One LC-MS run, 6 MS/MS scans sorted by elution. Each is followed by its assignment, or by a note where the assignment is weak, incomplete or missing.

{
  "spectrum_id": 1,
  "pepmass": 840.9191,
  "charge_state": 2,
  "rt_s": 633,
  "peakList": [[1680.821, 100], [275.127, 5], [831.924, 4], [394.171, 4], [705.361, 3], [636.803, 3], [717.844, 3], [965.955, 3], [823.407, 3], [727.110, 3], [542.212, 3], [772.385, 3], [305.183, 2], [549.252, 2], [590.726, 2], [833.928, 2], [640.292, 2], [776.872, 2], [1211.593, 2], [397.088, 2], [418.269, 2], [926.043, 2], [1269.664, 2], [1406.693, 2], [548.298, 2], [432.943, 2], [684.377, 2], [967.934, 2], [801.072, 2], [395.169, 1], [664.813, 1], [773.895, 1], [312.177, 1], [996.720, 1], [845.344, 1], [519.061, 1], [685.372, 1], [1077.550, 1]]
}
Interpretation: HHHEVASAQHELGTK (fairly high, 90%)
Explained intensity: 70%
Protein's organism: Brucella abortus
Order taken from the database: E4-V5, A6-Q9, H10-E11, G13-K15
Peak labels: 305.183 y3, 418.269 y4, 684.377 y6, 1269.664 y12, 1406.693 y13, 772.385 y14^2, 275.127 b2, 640.292 b5, 394.171 b3-H2O, 831.924 precursor-H2O^2, 1680.821 precursor

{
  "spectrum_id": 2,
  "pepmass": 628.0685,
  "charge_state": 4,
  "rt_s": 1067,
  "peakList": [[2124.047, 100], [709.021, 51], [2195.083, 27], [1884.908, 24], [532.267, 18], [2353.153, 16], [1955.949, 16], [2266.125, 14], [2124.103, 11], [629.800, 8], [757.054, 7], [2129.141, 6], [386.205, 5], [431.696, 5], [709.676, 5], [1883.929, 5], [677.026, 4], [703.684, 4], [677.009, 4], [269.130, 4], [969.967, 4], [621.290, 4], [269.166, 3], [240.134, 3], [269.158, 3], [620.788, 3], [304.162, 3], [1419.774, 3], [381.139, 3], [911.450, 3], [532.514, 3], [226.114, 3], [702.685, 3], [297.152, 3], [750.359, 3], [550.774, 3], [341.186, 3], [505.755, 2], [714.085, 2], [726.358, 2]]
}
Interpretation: GVSAAPAAPVAARPASSADDASREER (fairly high, 90%)
Explained intensity: 56%
Protein's organism: Brucella abortus
Order taken from the database: G1-V2, P6-A7, P9-A21, S22-E24, E25-R26
Peak labels: 304.162 y2, 226.114 y5^3, 1884.908 y18, 1955.949 y19, 2124.047 y21, 2195.083 y22, 2266.125 y23, 2353.153 y24, 386.205 b5, 969.967 y19-NH3^2, 297.152 b4-H2O, 240.134 int(AAP)

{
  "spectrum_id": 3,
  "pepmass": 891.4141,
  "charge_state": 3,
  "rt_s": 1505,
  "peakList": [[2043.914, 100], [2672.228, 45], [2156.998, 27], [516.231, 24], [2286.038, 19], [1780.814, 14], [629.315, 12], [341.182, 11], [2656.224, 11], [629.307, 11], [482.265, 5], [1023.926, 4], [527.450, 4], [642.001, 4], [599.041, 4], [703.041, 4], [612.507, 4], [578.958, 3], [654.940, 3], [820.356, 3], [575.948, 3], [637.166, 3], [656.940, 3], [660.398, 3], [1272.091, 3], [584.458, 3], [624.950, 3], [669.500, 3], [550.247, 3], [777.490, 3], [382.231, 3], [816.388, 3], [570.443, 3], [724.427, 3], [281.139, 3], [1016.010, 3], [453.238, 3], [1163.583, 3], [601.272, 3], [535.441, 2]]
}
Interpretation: LDSAELPSNDDTDYETGNLGHRPR (low, 60%) / none of these (low, 40%)
Peak labels: 2043.914 y18, 2156.998 y19, 2286.038 y20, 516.231 b5, 629.315 b6, 2672.228 precursor

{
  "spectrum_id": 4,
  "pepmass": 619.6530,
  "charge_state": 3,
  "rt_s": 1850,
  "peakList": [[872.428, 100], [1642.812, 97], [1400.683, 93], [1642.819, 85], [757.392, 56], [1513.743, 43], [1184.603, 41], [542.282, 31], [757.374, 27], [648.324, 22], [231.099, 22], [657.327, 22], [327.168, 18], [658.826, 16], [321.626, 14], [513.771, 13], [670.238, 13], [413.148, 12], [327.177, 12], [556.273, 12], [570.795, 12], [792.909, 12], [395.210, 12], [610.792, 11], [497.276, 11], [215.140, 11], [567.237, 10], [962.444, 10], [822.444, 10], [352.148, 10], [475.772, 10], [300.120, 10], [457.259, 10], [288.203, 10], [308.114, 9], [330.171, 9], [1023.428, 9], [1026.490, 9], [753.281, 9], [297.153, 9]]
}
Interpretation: ITEISETGGAFDKGYIR (high, 99%)
Explained intensity: 60%
Protein's organism: Brucella abortus
Order taken from the database: G9-Y15, I16-R17
Peak labels: 288.203 y2, 513.771 y9^2, 542.282 y10^2, 1184.603 y11, 657.327 y12^2, 1400.683 y13, 1513.743 y14, 757.392 y14^2, 1642.812 y15, 872.428 y16^2, 215.140 b2, 457.259 b4, 648.324 y12-H2O^2, 231.099 int(TE)

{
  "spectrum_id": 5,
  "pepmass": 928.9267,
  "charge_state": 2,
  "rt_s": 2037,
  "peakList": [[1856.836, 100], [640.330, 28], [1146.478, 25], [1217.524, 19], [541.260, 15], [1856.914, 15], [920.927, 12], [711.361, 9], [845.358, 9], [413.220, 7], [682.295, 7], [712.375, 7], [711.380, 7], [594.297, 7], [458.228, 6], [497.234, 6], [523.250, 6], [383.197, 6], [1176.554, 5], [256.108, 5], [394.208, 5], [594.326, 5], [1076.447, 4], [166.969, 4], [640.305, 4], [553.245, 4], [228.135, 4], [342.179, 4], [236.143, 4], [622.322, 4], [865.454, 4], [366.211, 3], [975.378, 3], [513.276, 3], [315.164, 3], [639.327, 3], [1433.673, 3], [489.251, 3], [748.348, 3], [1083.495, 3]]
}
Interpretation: GPVSAEVAATEYEQM(ox)MK (low, 45%) / GPVSAEVAATEYEQMM(ox)K (low, 45%)
Localization is not certain.
Protein's organism: Brucella abortus
Peak labels for the leading candidate: 553.245 y4, 682.295 y5, 845.358 y6, 1146.478 y9, 1217.524 y10, 541.260 b6, 640.330 b7, 711.361 b8, 489.251 y4-CH4SO, 236.143 b3-H2O, 394.208 b5-H2O, 523.250 b6-H2O, 622.322 b7-H2O, 865.454 b10-H2O, 1856.836 precursor

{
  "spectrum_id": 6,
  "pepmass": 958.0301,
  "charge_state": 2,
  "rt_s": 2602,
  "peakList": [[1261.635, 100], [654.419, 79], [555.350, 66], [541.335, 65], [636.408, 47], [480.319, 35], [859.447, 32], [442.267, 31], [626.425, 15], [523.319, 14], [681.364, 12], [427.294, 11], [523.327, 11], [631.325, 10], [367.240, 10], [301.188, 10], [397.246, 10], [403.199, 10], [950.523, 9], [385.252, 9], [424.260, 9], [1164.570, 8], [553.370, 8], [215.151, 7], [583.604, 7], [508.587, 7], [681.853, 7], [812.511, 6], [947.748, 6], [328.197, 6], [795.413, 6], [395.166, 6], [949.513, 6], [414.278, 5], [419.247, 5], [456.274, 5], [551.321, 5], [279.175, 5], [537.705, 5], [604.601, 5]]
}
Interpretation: VIITAGVPFGTPGATNMLR (fairly high, 90%)
Explained intensity: 61%
Protein's organism: Brucella abortus
Order taken from the database: V1-I3, A5-G6, F9-T11, P12-N16, M17-R19
Peak labels: 419.247 y3, 859.447 y8, 1164.570 y11, 1261.635 y12, 631.325 y12^2, 795.413 y16^2, 427.294 b4, 555.350 b6, 654.419 b7, 480.319 b5-H2O, 636.408 b7-H2O, 626.425 a7, 949.513 precursor-NH3^2, 403.199 int(PFGT)

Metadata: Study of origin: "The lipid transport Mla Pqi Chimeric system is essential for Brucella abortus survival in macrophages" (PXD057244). Sample: Brucella abortus. Sample conditions: material: cell lysate; extract: Strep-tag affinity pull-down of MpcA (MagStrep XT beads). The protein sample was treated with trypsin for digestion. Note that the instrument was timsTOF Pro.